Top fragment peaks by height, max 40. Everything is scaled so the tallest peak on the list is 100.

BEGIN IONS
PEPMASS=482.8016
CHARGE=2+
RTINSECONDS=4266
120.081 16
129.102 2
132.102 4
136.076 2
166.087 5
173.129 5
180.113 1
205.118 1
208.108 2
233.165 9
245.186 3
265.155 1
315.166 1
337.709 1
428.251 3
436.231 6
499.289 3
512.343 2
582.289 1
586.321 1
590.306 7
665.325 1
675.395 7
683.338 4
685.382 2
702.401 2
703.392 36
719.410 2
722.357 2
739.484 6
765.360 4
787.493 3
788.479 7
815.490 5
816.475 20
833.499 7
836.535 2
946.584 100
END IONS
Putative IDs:
1. QPARPGLLL [0.98]
PTMs: none
Chemical formula: C44H77N13O11
Theoretical neutral mass: 963.5866 Da
Mass error: +2.2 ppm
Share of listed intensity explained: 35%
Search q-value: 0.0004
Protein: Phosphoribosylformylglycinamidine synthase (PFAS, O15067)
Residues: 1186-1194
Neutral mass: 963.589 Da
Fragment ions: 132.10 y1 | 208.11 b2-18 | 245.19 y2 | 436.23 b4-17 | 512.34 y5 | 590.31 b6-17 | 702.40 b7-18 | 703.39 b7-17 | 739.48 y7 | 815.49 b8-18 | 816.48 b8-17 | 833.50 b8 | 836.54 y8

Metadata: The sample was obtained from Homo sapiens. Sample conditions: material: primary tumor tissue (colon); clinical group: colorectal adenocarcinoma; extract: HLA class I peptides (W6/32 immunoprecipitation). The peptides went into the measurement without being digested by a protease. Spectrometer: Orbitrap Ascend.